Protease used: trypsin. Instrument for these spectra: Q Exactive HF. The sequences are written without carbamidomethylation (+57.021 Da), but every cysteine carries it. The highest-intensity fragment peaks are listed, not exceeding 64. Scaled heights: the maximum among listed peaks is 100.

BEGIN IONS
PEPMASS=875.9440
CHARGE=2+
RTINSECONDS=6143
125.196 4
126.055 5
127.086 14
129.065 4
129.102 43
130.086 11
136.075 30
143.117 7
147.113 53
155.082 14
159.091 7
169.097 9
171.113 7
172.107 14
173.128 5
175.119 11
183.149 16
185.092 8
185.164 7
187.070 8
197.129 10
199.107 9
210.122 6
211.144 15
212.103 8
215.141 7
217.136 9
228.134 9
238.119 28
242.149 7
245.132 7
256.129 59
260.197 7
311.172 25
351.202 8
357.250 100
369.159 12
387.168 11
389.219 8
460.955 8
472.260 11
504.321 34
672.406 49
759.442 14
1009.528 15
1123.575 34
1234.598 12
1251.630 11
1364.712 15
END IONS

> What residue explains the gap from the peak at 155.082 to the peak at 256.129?
The gap comes to 101.047. The residue that fits is threonine (T), residue mass 101.048.

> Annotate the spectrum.
m/z 357.250: y3
m/z 256.129: b3
m/z 147.113: y1
m/z 672.406: y6
m/z 129.102: y1-H2O
m/z 504.321: y4
m/z 1123.575: y10
m/z 136.075: immonium Y
m/z 238.119: b3-H2O
m/z 183.149: int. PL-CO
m/z 1364.712: y12
m/z 211.144: int. PL
m/z 1009.528: y9
m/z 759.442: y7
m/z 127.086: a2
m/z 155.082: b2
m/z 369.159: b4-H2O
m/z 1234.598: y11-NH3
m/z 387.168: b4
m/z 130.086: y1-NH3
m/z 1251.630: y11
m/z 217.136: int. ML-CO
m/z 169.097: int. PA
m/z 228.134: a3
m/z 199.107: int. PT
m/z 185.092: int. SP
m/z 171.113: int. PT-CO
m/z 260.197: y2
m/z 242.149: int. LQ
m/z 245.132: int. ML

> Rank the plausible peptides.
GPTMLQNSYSPAFPLK
Confidence in the match: near certain
Runners-up: n/a